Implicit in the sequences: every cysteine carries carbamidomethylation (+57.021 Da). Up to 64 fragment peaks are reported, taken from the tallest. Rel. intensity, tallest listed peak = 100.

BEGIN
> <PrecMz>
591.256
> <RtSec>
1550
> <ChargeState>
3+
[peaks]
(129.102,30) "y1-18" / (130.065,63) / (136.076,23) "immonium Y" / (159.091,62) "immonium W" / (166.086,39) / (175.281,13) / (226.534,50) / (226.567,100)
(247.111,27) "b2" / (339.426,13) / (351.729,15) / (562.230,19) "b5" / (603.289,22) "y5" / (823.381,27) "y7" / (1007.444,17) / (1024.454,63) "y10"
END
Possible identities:
#1 VM[+15.9949]NNSWGGSGYSHTMK 90%
Modifications: oxidation on M2
Elemental formula: C74H110N22O25S2
Calculated mass: 1770.7454 Da
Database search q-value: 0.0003
From protein: Peptidase S8 (CBS1_04240, A0ABX5QRB4)
Organism: Fervidobacterium changbaicum
Order taken from the database: V1-M2, N3-S5, G7-S9, G10-Y11, S12-K16

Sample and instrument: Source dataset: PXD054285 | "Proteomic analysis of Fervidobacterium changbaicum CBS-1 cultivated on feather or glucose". The sample analysed here came from Fervidobacterium changbaicum. Conditions of this sample: strain: CBS-1; genome: CP026721. Digestion was done with trypsin. Source instrument: Orbitrap Exploris 480.